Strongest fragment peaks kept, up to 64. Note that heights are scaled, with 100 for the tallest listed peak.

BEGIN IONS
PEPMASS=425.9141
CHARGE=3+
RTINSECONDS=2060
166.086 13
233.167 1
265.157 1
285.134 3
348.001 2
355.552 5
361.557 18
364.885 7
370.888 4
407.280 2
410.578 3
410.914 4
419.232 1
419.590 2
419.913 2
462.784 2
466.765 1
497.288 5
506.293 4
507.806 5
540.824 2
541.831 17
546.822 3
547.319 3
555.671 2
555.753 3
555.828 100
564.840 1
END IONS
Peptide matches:
- IRGQRKGAGSVF, probability 0.90
Mods: none
Calculated monoisotopic mass: 1274.7208 Da
Mass error: -0.2 ppm
Source protein: Large ribosomal subunit protein uL2 (RPL8, P62917)
Location: 5-16
Neutral mass: 1274.720 Da
Peak identities: 166.086 = y1 | 265.157 = y2 | 419.913 = prec-H2O^3+ | 462.784 = b9^2+ | 497.288 = b10-H2O^2+ | 506.293 = b10^2+ | 546.822 = b11-H2O^2+ | 547.319 = b11-NH3^2+ | 555.828 = b11^2+

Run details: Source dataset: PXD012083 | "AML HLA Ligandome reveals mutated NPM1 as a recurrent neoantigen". Sample from Homo sapiens. No protease was added before measurement. Fragmentation type: CID.